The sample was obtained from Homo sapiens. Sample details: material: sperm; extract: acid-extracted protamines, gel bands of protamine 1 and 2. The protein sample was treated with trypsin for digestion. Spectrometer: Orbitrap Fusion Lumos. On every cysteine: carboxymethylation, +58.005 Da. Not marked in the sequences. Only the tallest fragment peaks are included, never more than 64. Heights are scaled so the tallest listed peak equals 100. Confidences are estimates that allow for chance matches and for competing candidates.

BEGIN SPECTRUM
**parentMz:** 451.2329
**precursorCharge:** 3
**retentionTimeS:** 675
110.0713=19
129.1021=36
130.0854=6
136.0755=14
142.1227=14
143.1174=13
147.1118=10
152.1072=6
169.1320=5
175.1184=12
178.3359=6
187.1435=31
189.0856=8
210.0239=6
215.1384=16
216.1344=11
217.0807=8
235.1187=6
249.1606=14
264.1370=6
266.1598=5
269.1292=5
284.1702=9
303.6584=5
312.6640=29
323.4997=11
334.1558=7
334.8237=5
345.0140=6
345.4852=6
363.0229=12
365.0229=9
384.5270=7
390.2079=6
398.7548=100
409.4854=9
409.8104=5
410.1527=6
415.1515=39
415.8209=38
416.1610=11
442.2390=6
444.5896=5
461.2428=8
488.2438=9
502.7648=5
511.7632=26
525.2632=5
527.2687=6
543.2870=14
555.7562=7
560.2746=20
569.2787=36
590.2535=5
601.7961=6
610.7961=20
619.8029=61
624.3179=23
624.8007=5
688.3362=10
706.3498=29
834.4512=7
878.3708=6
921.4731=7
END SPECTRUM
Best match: LTDTSKYTGTHK
Chance of being right: 99%
PTMs: none
Precursor error: -0.8 ppm
Share of listed intensity explained: 44%
Bond coverage: 10 of 11
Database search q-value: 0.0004
Protein: Tubulin polymerization-promoting protein family member 2 (TPPP2, P59282)
Precursor neutral mass: 1350.677 Da
Assignments:
| m/z | ion |
|---|---|
| 110.07 | H immonium |
| 129.10 | y1-H2O |
| 130.09 | y1-NH3 |
| 136.08 | Y immonium |
| 147.11 | y1 |
| 187.14 | a2 |
| 215.14 | b2 |
| 266.16 | y2-H2O |
| 284.17 | y2 |
| 442.24 | y4 |
| 461.24 | y8++ |
| 502.76 | y9-H2O++ |
| 511.76 | y9++ |
| 543.29 | y5 |
| 560.27 | y10-H2O++ |
| 569.28 | y10++ |
| 610.80 | y11-H2O++ |
| 619.80 | y11++ |
| 688.34 | y6-H2O |
| 706.35 | y6 |
| 834.45 | y7 |
| 921.47 | y8 |